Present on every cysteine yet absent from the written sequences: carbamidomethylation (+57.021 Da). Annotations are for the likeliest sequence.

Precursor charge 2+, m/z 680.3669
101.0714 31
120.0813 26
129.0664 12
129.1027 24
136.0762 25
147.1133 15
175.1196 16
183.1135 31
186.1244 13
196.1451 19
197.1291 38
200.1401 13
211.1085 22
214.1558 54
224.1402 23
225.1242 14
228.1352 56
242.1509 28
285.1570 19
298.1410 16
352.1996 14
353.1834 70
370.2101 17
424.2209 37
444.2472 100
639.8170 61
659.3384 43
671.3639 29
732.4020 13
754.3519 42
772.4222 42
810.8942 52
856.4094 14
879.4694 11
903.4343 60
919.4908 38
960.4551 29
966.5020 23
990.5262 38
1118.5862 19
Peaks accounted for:
m/z 147.1133: y1
m/z 444.2472: y4
m/z 659.3384: y6
m/z 772.4222: y7
m/z 919.4908: y8
m/z 990.5262: y9
m/z 1118.5862: y10
m/z 242.1509: b2
m/z 370.2101: b3
m/z 129.1027: y1-H2O
m/z 224.1402: b2-H2O
m/z 225.1242: b2-NH3
m/z 352.1996: b3-H2O
m/z 353.1834: b3-NH3
m/z 424.2209: b4-NH3
m/z 101.0714: a1
m/z 214.1558: a2
m/z 671.3639: p-H2O^2
m/z 298.1410: int PAE
m/z 120.0813: immonium F
Rank 1: QLQAFLSQPAEK
Estimated confidence: very high, 99%
Mods: none; Elemental formula: C61H98N16O19; Share of listed intensity explained: 54%; Bond coverage: 7 of 11; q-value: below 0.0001; Observed mass: 1358.719 Da; Order taken from the database: Q1-L2, S7-Q8, P9-E11

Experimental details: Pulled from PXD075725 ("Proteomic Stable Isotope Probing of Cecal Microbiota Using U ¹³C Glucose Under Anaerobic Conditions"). Conditions of this sample: organism: mouse cecal microbiota; treatment: 100% U-13C glucose labelling; medium: deoxygenated M9 medium with 0.3 g/L sodium thioglycolate; setting: anaerobic incubation. Digestion protease: trypsin. The instrument in this experiment was Orbitrap Fusion Lumos; ions were fragmented by HCD.